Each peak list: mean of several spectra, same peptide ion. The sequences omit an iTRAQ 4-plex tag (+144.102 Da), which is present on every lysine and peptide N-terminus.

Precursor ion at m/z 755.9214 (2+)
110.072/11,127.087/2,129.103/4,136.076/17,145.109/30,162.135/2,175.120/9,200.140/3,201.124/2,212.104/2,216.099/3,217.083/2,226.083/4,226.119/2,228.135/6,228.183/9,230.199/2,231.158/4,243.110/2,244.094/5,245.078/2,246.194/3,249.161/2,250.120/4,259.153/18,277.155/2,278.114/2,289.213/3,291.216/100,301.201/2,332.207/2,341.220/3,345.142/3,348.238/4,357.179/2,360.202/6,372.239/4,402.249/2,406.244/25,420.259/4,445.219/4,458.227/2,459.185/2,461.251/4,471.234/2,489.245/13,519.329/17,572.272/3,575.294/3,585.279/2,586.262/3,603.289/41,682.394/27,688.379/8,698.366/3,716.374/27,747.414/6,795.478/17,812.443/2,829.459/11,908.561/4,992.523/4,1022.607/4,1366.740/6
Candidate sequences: {"NTENIIYIDK": "secure"}
Modified residues: only the fixed ones
Chemical formula: C62[13C]6H111N15[15N]2O21
Stretches of unproven order: none
Assignments: 136.08 Imm-Y; 145.11 intact tag; 200.14 int. NI-CO; 216.10 int. EN-CO; 226.08 int. EN-H2O; 228.14 int. NI; 231.16 a1+; 244.09 int. EN; 249.16 int. IY-CO; 259.15 b1+; 277.16 int. IY; 291.22 y1+; 332.21 a2+; 341.22 int. NII; 345.14 int. TEN; 357.18 int. ENI; 360.20 b2+; 406.24 y2+; 458.23 int. TENI; 461.25 a3+; 471.23 b3-H2O+; 489.25 b3+; 519.33 y3+; 575.29 a4+; 585.28 b4-H2O+; 586.26 b4-NH3+; 603.29 b4+; 682.39 y4+; 688.38 a5+; 698.37 b5-H2O+; 716.37 b5+; 747.41 p-NH3++; 795.48 y5+; 829.46 b6+; 908.56 y6+; 992.52 b7+; 1022.61 y7+

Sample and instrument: The material is from Plasmodium falciparum. Which fragmentation method? HCD.